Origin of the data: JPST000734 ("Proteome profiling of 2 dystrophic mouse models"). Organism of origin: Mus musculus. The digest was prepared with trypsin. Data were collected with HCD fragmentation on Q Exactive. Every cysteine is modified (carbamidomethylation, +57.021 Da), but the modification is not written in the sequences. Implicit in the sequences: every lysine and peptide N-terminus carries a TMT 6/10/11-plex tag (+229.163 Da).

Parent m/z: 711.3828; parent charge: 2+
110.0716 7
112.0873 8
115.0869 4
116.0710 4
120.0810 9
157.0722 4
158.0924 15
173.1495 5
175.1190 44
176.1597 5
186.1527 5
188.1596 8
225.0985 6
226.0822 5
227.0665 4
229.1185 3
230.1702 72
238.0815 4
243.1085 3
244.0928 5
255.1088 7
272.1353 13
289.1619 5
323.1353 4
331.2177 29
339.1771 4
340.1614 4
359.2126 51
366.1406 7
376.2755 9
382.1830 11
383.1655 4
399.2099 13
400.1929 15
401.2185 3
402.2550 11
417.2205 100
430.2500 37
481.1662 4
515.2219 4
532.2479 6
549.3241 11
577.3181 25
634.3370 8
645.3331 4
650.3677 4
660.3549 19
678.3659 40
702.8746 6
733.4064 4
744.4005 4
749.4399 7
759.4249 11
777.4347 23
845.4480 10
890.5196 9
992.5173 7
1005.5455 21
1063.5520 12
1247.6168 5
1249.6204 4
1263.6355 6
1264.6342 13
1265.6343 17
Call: EAFTVIDQNR, confident, 99%
Elemental formula: C59[13C]4H101N16[15N]O20
Theoretical neutral mass: 1420.7513 Da
Precursor mass error: -0.2 ppm
Residues the ladder does not order: none
Peaks accounted for: y(1) = 175.1190 | y(2) = 289.1619 | y(3) = 417.2205 | y(4) = 532.2479 | y(5) = 645.3331 | y(6) = 744.4005 | y(7) = 845.4480 | y(8) = 992.5173 | y(9) = 1063.5520 | b(1) = 359.2126 | b(2) = 430.2500 | b(3) = 577.3181 | b(4) = 678.3659 | b(5) = 777.4347 | b(6) = 890.5196 | b(7) = 1005.5455 | y(1)-17 = 158.0924 | y(2)-17 = 272.1353 | y(3)-18 = 399.2099 | y(3)-17 = 400.1929 | y(4)-17 = 515.2219 | b(4)-18 = 660.3549 | b(5)-18 = 759.4249 | a(1) = 331.2177 | a(2) = 402.2550 | a(3) = 549.3241 | a(4) = 650.3677 | a(5) = 749.4399 | p-17^2 = 702.8746 | ID internal = 229.1185 | QN internal = 243.1085 | DQ internal = 244.0928 | Imm-R-17 = 112.0873 | Imm-F = 120.0810 | cleaved tag = 230.1702